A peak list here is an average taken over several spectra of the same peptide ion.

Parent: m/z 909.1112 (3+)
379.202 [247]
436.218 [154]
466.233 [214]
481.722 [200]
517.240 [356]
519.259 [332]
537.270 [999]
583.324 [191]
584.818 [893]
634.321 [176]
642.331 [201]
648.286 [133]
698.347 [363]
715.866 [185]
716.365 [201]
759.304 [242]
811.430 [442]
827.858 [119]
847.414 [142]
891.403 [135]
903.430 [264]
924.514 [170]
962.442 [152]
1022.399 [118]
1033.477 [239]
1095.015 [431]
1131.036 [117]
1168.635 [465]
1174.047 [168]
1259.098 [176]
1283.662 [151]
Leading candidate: HAAVSAPPC[Carbamidomethyl]AAFDFDPFLLDTLGHR (0.99)
PTMs: carbamidomethylation on C9 | Formula: C124H181N33O35S | Intensity explained: 91% | Residues whose order the peaks leave open: H1-A2, A3-V4, P8-C9, F12-D13, T21-R25
Interpreted peaks:
* 379.202 = b4
* 466.233 = b5
* 481.722 = b10²⁺
* 517.240 = b11²⁺
* 519.259 = b6-H2O
* 537.270 = b6
* 583.324 = y5
* 584.818 = y10²⁺
* 634.321 = b7
* 642.331 = y11²⁺
* 648.286 = b13²⁺
* 698.347 = y6
* 715.866 = y12²⁺
* 716.365 = y12²⁺ M+1
* 811.430 = y7
* 827.858 = b16²⁺
* 891.403 = b9
* 903.430 = prec-NH3³⁺
* 924.514 = y8
* 962.442 = b10
* 1033.477 = b11
* 1095.015 = y19²⁺
* 1168.635 = y10
* 1174.047 = y21²⁺
* 1259.098 = y23²⁺
* 1283.662 = y11

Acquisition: Derived from Zea mays. Peptide fragmentation: CID.